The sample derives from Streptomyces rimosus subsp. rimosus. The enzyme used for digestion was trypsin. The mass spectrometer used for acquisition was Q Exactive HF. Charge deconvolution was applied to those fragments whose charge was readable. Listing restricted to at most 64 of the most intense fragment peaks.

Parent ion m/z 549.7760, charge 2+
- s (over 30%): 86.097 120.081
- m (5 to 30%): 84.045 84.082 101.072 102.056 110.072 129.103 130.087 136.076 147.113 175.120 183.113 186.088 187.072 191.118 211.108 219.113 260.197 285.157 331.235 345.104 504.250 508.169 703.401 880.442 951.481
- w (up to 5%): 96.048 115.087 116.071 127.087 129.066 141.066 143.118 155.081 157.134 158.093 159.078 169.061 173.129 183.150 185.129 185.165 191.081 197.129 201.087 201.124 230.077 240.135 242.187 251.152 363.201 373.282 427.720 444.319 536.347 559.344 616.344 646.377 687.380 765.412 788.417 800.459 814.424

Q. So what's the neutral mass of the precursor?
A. The expression (m/z − 1.00728) × 2 evaluates to 1097.537 Da.

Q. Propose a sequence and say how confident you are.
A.
#1 FADNDYLLK, probability 0.99

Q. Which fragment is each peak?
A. {"147.113": "y1+", "260.197": "y2+", "373.282": "y3+", "536.347": "y4+", "765.412": "y6+", "880.442": "y7+", "951.481": "y8+", "219.113": "b2+", "129.103": "y1-H2O+", "130.087": "y1-NH3+", "242.187": "y2-H2O+", "191.118": "a2+", "159.078": "internal AD-CO", "187.072": "internal AD", "230.077": "internal DN", "345.104": "internal DND", "508.169": "internal DNDY", "84.082": "imm K-NH3", "86.097": "imm L/I", "120.081": "imm F", "136.076": "imm Y"}

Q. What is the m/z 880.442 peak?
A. For m/z 880.442, the assignment is y7+: the last 7 residues (DNDYLLK), charge 1+.